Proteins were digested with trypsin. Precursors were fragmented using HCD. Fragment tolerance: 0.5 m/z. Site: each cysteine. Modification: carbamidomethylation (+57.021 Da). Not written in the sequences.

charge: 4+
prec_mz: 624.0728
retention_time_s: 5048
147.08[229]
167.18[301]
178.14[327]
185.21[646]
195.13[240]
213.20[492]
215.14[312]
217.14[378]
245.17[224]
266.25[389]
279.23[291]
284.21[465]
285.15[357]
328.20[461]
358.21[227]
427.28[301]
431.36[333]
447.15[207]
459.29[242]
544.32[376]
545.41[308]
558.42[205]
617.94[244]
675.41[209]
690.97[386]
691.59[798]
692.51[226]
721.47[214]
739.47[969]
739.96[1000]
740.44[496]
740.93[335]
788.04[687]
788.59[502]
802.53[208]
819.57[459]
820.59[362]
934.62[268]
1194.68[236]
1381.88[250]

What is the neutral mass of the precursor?
From (m/z − 1.00728) × 4 we get 2492.262 Da.

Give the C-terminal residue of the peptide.
Residue: lysine (K).

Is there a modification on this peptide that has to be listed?
No reportable modification.

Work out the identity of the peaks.
y12²⁺ 739.47
y13²⁺ 788.04
a2 185.21
b2 213.20
y2 284.21
y6 819.57
y2-H2O 266.25
y11²⁺ 690.97
y4 544.32
y3 431.36
b4 427.28
y7 934.62
b2-H2O 195.13
y1 147.08
y6-NH3 or b7-H2O 802.53

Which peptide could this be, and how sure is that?
LVVDETYVPPPFSDDKFIFHK - 99%

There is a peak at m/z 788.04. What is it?
The ion y13²⁺ accounts for m/z 788.04: the last 13 residues (PPPFSDDKFIFHK), charge 2+.

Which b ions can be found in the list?
b2 and b4.

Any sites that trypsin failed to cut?
missed=1; after K16.